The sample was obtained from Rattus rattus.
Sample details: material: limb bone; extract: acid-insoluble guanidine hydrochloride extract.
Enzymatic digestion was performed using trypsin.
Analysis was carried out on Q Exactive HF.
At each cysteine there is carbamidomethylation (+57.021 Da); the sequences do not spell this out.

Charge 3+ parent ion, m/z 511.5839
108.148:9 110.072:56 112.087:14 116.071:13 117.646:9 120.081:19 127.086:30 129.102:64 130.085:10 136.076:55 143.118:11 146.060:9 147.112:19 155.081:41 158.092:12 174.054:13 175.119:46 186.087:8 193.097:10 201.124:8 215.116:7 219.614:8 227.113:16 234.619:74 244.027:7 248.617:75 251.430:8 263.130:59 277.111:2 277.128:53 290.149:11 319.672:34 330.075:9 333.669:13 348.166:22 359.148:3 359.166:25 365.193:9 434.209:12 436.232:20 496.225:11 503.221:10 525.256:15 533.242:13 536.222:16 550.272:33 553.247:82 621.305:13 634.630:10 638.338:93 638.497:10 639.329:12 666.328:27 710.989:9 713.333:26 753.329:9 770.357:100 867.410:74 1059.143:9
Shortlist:
* SRDHGLPGYNAW[Trp->Kynurenin]R [90%]
PTMs: oxidation to kynurenine on W12
Mass error: +1.2 ppm
Matched intensity: 68%
Bond coverage: 10 of 12
Observed mass: 1531.730 Da
Order not fixed by the main ion series: S1-D3
Interpreted peaks: 175.119: y1; 365.193: y2; 436.232: y3; 550.272: y4; 713.333: y5; 770.357: y6; 867.410: y7; 434.209: y7^2; 359.166: b3; 496.225: b4; 248.617: b4^2; 553.247: b5; 277.128: b5^2; 666.328: b6; 333.669: b6^2; 158.092: y1-NH3; 348.166: y2-NH3; 533.242: y4-NH3; 753.329: y6-NH3; 227.113: b2-NH3; 536.222: b5-NH3; 525.256: a5; 638.338: a6; 127.086: int(PG-CO); 155.081: int(PG); 186.087: int(NA); 503.221: int(PGYNA); 110.072: immonium H; 112.087: immonium R-NH3; 136.076: immonium Y